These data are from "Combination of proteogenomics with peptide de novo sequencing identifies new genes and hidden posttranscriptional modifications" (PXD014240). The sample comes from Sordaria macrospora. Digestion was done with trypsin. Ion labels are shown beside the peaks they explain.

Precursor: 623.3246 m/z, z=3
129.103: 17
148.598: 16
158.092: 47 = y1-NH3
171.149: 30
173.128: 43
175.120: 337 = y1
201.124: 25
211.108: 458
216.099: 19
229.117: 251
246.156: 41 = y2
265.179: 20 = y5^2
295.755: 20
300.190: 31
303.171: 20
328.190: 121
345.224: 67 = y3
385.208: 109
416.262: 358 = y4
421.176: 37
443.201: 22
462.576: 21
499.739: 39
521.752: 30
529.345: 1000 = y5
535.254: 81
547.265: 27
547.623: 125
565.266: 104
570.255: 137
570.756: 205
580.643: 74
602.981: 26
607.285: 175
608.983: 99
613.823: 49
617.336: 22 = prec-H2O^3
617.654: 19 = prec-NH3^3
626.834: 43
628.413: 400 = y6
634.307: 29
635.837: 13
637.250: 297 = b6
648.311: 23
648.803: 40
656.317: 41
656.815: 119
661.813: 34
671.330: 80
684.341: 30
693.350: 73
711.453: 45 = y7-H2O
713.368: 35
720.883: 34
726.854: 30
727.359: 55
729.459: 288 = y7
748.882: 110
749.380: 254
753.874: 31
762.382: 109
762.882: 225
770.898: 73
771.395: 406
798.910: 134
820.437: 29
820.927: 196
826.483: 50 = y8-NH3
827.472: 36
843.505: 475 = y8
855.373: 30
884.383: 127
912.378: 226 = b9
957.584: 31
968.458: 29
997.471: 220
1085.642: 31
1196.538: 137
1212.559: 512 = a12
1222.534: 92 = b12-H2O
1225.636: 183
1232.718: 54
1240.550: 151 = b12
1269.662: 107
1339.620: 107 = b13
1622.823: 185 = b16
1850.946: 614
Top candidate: S(ph)VVGVDFGALNTVIAVAR
Estimated confidence: moderate, 80%
Measured neutral mass: 1866.952 Da